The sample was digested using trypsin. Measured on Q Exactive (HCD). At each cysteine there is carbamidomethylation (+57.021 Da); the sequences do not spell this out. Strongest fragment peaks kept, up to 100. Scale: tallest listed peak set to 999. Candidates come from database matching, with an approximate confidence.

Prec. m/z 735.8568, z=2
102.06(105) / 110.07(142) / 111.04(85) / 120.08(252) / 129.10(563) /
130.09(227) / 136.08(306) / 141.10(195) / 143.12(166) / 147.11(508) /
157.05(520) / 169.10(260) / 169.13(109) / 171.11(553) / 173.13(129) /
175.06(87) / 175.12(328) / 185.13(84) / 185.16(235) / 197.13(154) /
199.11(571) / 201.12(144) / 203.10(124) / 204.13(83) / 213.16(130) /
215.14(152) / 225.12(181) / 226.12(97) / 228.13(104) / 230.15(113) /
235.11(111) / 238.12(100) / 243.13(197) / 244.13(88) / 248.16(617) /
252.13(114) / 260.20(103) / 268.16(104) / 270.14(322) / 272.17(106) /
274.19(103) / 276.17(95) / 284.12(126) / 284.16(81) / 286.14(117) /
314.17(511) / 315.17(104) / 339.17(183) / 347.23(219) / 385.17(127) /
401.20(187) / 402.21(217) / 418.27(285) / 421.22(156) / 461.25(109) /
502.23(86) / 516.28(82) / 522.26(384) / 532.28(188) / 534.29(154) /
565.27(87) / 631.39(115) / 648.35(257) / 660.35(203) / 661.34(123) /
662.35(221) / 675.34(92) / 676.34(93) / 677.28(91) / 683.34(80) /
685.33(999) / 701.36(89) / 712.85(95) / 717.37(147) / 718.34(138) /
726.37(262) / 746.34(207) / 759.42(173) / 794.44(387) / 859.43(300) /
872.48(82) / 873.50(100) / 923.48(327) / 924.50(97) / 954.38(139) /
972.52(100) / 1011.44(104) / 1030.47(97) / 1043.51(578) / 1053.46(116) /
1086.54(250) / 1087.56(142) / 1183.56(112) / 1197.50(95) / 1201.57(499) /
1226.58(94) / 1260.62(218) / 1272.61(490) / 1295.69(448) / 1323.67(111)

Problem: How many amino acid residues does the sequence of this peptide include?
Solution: Residues: 13.

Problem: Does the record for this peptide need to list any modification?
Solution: Yep: formylation on S4.

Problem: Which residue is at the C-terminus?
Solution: It is lysine (K).

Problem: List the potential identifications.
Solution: TPAS(+27.99)YEYNVAVTK (confidence 90%)

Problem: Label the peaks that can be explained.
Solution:
147.11 → y1
248.16 → y2
347.23 → y3
418.27 → y4
794.44 → y7
923.48 → y8
1086.54 → y9
1201.57 → y10
1272.61 → y11
685.33 → y12^2
199.11 → b2
270.14 → b3
385.17 → b4
677.28 → b6
954.38 → b8
129.10 → y1-18
130.09 → y1-17
230.15 → y2-18
1183.56 → y10-18
676.34 → y12-18^2
252.13 → b3-18
171.11 → a2
284.12 → int. PAS(+27.99)
102.06 → Imm-E
136.08 → Imm-Y